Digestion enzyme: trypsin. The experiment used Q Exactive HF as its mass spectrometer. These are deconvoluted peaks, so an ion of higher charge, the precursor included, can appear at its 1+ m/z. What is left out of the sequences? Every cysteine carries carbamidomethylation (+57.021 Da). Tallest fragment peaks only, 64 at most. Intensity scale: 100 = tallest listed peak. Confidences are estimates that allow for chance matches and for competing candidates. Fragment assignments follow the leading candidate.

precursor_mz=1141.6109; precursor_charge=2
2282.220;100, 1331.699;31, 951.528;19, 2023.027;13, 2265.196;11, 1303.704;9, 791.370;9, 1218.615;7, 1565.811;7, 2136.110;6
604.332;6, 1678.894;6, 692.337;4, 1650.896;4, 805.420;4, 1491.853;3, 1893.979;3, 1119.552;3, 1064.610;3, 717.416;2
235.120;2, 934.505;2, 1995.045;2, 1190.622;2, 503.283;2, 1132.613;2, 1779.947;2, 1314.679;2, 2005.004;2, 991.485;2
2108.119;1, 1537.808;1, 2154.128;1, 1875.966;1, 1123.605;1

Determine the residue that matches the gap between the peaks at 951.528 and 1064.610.
The difference is 113.082, which corresponds to leucine or isoleucine (L/I), residue mass 113.084.

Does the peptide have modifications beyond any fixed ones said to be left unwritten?
No reportable modification.

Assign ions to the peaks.
503.283	y4
604.332	y5
717.416	y6
951.528	y8
1064.610	y9
1491.853	y13
791.370	b7
991.485	b9
1119.552	b10
1218.615	b11
1331.699	b12
1565.811	b14
1678.894	b15
1779.947	b16
1893.979	b17
2023.027	b18
2136.110	b19
934.505	y8-NH3
2108.119	y19-H2O
1314.679	b12-NH3
1875.966	b17-H2O
2005.004	b18-H2O
1190.622	a11
1303.704	a12
1537.808	a14
1650.896	a15
1995.045	a18
1132.613	p-H2O²⁺
2282.220	p
235.120	int(PH)
692.337	int(PHITNE)

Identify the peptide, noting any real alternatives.
RGEYLGDTVQVIPHITNEIK
Probability: 99%

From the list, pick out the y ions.
y4, y5, y6, y8, y9 and y13.

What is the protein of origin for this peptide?
CTP synthase (pyrG, A0ABY3ZAP3), residues 110 to 129.